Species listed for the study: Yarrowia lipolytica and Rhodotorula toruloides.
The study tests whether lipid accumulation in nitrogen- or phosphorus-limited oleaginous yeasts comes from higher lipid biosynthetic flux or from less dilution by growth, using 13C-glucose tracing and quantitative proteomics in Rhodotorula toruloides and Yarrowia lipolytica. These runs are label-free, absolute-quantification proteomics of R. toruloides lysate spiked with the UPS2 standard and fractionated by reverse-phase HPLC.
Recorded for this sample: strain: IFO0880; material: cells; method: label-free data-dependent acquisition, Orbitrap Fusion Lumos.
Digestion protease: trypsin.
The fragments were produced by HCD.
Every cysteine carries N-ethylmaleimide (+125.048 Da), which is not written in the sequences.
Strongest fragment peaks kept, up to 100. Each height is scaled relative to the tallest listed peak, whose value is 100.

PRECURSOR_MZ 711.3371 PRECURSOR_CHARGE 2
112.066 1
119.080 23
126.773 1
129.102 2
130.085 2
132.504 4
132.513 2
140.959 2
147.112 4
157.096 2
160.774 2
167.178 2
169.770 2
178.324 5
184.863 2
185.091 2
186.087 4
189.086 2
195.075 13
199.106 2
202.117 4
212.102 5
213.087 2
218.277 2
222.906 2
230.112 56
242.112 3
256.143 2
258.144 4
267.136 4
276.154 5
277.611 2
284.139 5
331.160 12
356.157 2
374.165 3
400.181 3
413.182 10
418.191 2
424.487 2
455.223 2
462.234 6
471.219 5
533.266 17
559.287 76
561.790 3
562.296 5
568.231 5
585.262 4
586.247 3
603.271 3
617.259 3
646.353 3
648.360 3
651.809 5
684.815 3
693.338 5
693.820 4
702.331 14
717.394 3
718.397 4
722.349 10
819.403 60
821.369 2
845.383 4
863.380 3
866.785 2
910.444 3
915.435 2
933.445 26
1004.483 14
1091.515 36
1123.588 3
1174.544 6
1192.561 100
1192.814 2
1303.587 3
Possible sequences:
- TQTSANPYPWEK (0.99)
Mass error: -1.9 ppm | Bonds covered: 10 of 11 | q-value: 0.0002 | Neutral mass: 1420.660 Da | Stretches of unproven order: T1-Q2
Peaks accounted for: 129.102 (y1-H2O+), 130.085 (y1-NH3+), 147.112 (y1+), 186.087 (internal-AN), 189.086 (internal-TS), 202.117 (a2+), 212.102 (b2-H2O+), 213.087 (b2-NH3+), 230.112 (b2+), 256.143 (internal-PW-CO), 258.144 (y2-H2O+), 276.154 (y2+), 284.139 (internal-PW), 331.160 (b3+), 374.165 (internal-TSAN), 400.181 (b4-H2O+), 413.182 (internal-PWE), 418.191 (b4+), 462.234 (y3+), 471.219 (b5-H2O+), 559.287 (y4+), 585.262 (b6-H2O+), 586.247 (b6-NH3+), 603.271 (b6+), 651.809 (y11-H2O++), 702.331 (precursor-H2O++), 722.349 (y5+), 819.403 (y6+), 845.383 (b8-H2O+), 863.380 (b8+), 915.435 (y7-H2O+), 933.445 (y7+), 1004.483 (y8+), 1091.515 (y9+), 1174.544 (y10-H2O+), 1192.561 (y10+), 1303.587 (y11-NH3+)